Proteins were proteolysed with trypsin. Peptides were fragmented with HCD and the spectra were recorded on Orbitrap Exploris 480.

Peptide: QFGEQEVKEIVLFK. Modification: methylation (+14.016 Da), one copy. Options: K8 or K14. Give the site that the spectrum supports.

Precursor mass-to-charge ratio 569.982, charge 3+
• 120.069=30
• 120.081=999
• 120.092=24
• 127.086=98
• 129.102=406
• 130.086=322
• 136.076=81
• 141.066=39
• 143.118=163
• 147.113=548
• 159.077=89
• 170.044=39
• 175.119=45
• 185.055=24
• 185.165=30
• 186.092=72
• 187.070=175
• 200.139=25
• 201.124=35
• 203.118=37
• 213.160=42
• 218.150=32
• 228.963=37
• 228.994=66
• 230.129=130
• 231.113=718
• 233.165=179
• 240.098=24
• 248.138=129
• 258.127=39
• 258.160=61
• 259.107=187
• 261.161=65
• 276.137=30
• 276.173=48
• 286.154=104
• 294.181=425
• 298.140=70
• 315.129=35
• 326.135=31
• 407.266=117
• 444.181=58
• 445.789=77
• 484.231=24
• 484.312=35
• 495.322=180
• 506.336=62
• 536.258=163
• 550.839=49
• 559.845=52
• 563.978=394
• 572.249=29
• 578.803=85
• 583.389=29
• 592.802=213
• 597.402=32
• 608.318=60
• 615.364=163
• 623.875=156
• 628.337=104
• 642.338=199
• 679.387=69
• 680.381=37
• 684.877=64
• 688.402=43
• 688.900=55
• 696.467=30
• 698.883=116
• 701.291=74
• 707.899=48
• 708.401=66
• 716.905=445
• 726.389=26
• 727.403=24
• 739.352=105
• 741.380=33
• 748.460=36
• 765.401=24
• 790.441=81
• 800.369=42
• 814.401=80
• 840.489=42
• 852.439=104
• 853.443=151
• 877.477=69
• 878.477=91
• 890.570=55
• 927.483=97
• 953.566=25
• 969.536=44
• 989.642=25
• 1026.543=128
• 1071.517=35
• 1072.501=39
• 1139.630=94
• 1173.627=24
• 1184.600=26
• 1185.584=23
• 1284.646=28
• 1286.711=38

y1+ at 147.113, y2+ at 294.181 and y3+ at 407.266 can be matched with the modification on K8, but not with it on K14. Position of the modification: K8. Written out: QFGEQEVK[Methyl]EIVLFK.

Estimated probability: 0.90
Peak labels: imm(F) at 120.081; y1-H2O+ at 129.102; y1-NH3+ at 130.086; y1+ at 147.113; internal GE-CO at 159.077; internal IV-CO at 185.165; internal GE at 187.070; internal IV at 213.160; internal LF-CO at 233.165; a2+ at 248.138; b2-H2O+ at 258.127; b2-NH3+ at 259.107; internal LF at 261.161; b2+ at 276.137; y2-H2O+ at 276.173; y2+ at 294.181; internal GEQ at 315.129; y3+ at 407.266; y7++ at 445.789; internal VK[Methyl]EI at 484.312; y8++ at 495.322; y4+ at 506.336; b9-H2O++ at 536.258; y9-H2O++ at 550.839; y9++ at 559.845; precursor-H2O+++ at 563.978; b5-H2O+ at 572.249; b10-H2O++ at 592.802; y10-NH3++ at 615.364; y10++ at 623.875; b11-H2O++ at 642.338; y11-H2O++ at 679.387; y11++ at 688.402; y11++ isotope at 688.900; b12-H2O++ at 698.883; b6-H2O+ at 701.291; y12-H2O++ at 707.899; y12-NH3++ at 708.401; y12++ at 716.905; y6+ at 748.460; y13++ at 790.441; y7+ at 890.570; y8+ at 989.642; b9-H2O+ at 1071.517; b9-NH3+ at 1072.501; b10-H2O+ at 1184.600; b10-NH3+ at 1185.584; b11-NH3+ at 1284.646